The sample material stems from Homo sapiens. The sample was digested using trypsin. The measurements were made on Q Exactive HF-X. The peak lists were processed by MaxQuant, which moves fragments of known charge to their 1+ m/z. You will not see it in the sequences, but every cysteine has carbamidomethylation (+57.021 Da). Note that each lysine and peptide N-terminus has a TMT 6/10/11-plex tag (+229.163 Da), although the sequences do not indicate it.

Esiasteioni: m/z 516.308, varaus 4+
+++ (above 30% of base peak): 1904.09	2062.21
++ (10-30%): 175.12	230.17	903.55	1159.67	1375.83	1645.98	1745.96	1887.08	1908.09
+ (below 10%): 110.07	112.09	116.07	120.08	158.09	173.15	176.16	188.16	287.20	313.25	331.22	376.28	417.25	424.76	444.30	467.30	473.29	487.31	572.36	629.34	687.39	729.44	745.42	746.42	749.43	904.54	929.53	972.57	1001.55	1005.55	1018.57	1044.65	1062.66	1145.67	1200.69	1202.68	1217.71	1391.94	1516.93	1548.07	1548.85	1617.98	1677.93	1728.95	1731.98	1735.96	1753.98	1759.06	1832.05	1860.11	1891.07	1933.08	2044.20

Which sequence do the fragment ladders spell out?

The precursor, m/z 516.308 with charge state 4+, has neutral mass 2061.203 Da.

y ladder, starting at 19.018 for water plus a proton, read from the C-terminus:
y1 175.12: +156.10 = R
y3 417.25: +242.13 = a mass that would fit E + L/I
y5 903.55: +486.30 = a mass that would fit E + K(+229.16)
y6 1018.57: +115.02 = maybe D
y7 1375.83: +357.26 = K(+229.16)
Step from the last y ion to MH+: 686.38 = a gap, not read here

We read the b series from the N-terminus, starting from a proton (1.007):
b1 331.22: +330.21 = T with the terminal +229.16
b2 444.30: +113.08 = L/I
b3 572.36: +128.06 = Q
b4 687.39: +115.03 = D
b5 1044.65: +357.26 = K(+229.16)
b6 1159.67: +115.02 = maybe D
b7 1516.93: +357.26 = K(+229.16)
b8 1645.98: +129.05 = E
b9 1759.06: +113.08 = L/I
From the last b ion to the whole peptide (MH+ - H2O): 285.14 = a mass that would fit E + R, or V + W

b 1759.06 plus y 175.12 differs from the neutral mass plus two protons by 129.04 = E

From these steps alone: TLQDK(115.02 Da)KELER. I and L are not distinguished.

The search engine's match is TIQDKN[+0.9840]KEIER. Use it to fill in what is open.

N[+0.9840] accounts for the 115.02 gap (calc. 115.027).
Calculated mass 2061.204 Da; observed 2061.203 Da.

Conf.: 99%
Peaks accounted for: 2062.21 -> precursor, 903.55 -> y_5, 175.12 -> y_1, 1159.67 -> b_6, 230.17 -> intact tag, 1645.98 -> b_8, 1375.83 -> y_7, 687.39 -> b_4, 1018.57 -> y_6, 1001.55 -> y_6-NH3, 1617.98 -> a_8, 1759.06 -> b_9, 417.25 -> y_3, 331.22 -> b_1, 158.09 -> y_1-NH3, 444.30 -> b_2, 1516.93 -> b_7, 1044.65 -> b_5, 112.09 -> Imm-R-NH3, 572.36 -> b_3, 729.44 -> internal KEIE